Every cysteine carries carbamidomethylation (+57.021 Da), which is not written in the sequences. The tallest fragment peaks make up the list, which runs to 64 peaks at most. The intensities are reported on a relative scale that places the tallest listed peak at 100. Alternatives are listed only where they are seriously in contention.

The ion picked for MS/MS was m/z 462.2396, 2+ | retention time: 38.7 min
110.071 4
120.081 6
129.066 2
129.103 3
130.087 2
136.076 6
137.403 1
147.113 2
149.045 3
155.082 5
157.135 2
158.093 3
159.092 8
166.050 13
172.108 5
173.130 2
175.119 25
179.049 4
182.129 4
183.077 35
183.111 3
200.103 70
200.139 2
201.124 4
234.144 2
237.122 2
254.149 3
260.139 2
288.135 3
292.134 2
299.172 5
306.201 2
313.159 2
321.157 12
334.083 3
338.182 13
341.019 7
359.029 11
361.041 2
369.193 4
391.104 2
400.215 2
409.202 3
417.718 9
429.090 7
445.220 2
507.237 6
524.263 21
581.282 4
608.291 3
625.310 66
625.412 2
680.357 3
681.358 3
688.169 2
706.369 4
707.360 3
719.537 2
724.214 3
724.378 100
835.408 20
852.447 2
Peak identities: 724.378: y5+, 200.103: b2+, 625.310: y4+, 183.077: b2-NH3+, 175.119: y1+, 524.263: y3+, 835.408: y6-NH3+, 338.182: y2+, 321.157: y2-NH3+, 417.718: y6-H2O++, 159.092: Imm-W, 136.076: Imm-Y, 507.237: y3-NH3+, 299.172: b3+, 172.108: a2+, 201.124: internal VT, 706.369: y5-H2O+, 158.093: y1-NH3+, 183.111: internal VT-H2O, 288.135: internal TW, 260.139: internal TW-CO, 313.159: y4++, 173.130: internal VT-CO
Peptide call: AQVTWYR (0.99)
PTMs: none; Formula: C43H62N12O11; Intensity explained: 76%; Cleavages seen: 5 of 6; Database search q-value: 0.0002; Protein: Basement membrane-specific heparan sulfate proteoglycan core protein (HSPG2, P98160); Protein positions: 2080-2086; Taxon: Homo sapiens; Precursor neutral mass: 922.465 Da; Order not fixed by the main ion series: A1-Q2

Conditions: The sample was taken from Homo sapiens. Experimental condition: material: laser-microdissected kidney biopsy tissue (FFPE); clinical group: idiopathic nephrotic syndrome. The protease here was trypsin. Note that the data were acquired on Orbitrap Exploris 480 with HCD fragmentation.